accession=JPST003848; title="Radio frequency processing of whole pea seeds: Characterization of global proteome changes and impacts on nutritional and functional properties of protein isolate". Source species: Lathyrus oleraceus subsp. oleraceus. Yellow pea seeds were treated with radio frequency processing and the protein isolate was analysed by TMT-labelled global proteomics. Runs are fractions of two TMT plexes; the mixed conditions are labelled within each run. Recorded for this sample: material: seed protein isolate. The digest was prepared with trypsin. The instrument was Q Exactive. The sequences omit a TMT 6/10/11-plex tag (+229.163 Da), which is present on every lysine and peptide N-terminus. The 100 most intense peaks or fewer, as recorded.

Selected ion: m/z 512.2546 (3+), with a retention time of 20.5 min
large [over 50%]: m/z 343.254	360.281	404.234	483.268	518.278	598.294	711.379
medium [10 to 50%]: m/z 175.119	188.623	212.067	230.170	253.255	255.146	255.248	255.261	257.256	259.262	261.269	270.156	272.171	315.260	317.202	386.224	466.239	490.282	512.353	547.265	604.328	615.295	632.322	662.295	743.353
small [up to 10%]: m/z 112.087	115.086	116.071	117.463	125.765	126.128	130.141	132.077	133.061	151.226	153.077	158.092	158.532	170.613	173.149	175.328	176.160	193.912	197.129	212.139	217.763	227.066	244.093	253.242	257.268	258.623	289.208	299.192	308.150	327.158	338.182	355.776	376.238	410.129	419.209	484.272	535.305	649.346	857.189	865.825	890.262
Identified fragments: 175.119 y1+ +R, 272.171 y2+ +P, 419.209 y3+ +M(+15.99), 547.265 y4+ +Q, 662.295 y5+ +D, 317.202 b1+ +S, 404.234 b2+ +S, 518.278 b3+ +N, 632.322 b4+ +N, 158.092 y1-NH3+, 255.146 y2-NH3+, 483.268 y4-CH4SO+, 598.294 y5-CH4SO+, 711.379 y6-CH4SO+, 386.224 b2-H2O+, 615.295 b4-NH3+, 743.353 b5-NH3+, 289.208 a1+, 376.238 a2+, 490.282 a3+, 604.328 a4+, 112.087 Imm-R-NH3, 230.170 intact tag, 126.128 reporter, 130.141 reporter, 484.272 y4-CH4SO+ 13C
Sequence: SSNNQLDQM(+15.99)PR (high, 99%)
Mods: oxidation on M9
Precursor error: +0.7 ppm
Explained intensity: 56%
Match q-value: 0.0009